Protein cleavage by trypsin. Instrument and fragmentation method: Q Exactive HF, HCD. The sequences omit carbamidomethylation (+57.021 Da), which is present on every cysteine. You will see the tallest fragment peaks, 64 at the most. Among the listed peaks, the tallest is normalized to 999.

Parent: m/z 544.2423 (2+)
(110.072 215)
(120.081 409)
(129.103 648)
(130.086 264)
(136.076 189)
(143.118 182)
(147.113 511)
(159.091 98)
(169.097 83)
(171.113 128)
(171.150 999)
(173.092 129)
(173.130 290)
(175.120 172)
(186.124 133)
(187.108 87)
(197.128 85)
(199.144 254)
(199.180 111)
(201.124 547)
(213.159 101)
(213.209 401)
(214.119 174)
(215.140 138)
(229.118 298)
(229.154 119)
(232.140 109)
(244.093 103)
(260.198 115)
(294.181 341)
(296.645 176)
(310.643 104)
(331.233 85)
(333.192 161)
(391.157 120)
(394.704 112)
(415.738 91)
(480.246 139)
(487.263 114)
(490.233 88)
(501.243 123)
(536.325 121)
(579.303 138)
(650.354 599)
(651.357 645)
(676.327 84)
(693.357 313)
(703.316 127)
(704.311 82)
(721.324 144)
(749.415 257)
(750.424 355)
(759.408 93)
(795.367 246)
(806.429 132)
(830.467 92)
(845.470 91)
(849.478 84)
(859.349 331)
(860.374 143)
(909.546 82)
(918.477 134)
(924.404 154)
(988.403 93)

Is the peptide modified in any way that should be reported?
Yes, this peptide carries oxidation on M5.

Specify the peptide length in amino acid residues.
Number of residues: 8.

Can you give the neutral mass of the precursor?
Result 1086.470 Da; calc: (m/z − 1.00728) × 2.

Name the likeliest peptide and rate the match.
VETDM[+15.9949]YWK (very likely)

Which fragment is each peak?
y(1)-H2O: 129.103
y(1)-NH3: 130.086
imm. Y: 136.076
y(1): 147.113
imm. W: 159.091
a(2): 201.124
b(2): 229.118
y(2): 333.192
y(6)-CH4SO: 795.367
y(6): 859.349
y(7)-CH4SO: 924.404
y(7): 988.403

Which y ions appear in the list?
y1, y2, y6 and y7.

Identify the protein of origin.
Saxitoxin and tetrodotoxin-binding protein 2 (LOC795897, A0A8M1QLM0), residues 149 to 156.

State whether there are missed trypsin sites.
Missed sites: 0.